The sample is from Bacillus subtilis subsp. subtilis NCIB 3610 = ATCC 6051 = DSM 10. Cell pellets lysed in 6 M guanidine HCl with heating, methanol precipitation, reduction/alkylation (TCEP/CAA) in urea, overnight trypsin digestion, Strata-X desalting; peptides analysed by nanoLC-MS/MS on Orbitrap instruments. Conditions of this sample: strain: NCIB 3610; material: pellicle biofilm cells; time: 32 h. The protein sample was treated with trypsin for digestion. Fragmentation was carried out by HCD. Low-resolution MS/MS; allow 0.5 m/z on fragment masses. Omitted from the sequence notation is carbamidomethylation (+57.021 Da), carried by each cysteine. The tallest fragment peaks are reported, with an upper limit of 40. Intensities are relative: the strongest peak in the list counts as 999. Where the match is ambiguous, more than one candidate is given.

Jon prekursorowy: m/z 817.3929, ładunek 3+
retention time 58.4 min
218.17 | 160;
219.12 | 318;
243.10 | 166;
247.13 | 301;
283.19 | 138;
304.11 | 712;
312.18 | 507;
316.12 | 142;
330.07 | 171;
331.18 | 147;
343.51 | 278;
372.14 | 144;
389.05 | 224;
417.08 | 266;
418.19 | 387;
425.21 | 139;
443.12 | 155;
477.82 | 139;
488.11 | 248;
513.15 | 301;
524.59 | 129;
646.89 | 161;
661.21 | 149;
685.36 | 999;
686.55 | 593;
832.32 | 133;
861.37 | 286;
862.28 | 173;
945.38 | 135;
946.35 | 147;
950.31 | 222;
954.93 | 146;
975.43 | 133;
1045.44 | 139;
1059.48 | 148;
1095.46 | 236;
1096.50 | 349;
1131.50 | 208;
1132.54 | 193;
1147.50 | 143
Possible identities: {"DMGIALEEAELMGEEM[Oxidation]PGLSLAK": 0.60, "DMGIALEEAELM[Oxidation]GEEMPGLSLAK": 0.40}
Same sequence; the site is what is uncertain.
Protein match: Uncharacterized oxidoreductase YkwC (ykwC, O34948)
Identified fragments for the first candidate: {"218.17": "y2", "219.12": "a2", "247.13": "b2", "304.11": "b3", "331.18": "y3", "417.08": "b4", "418.19": "y4", "488.11": "b5", "685.36": "y7", "832.32": "y8", "861.37": "y16^2", "1059.48": "b10", "1147.50": "y11"}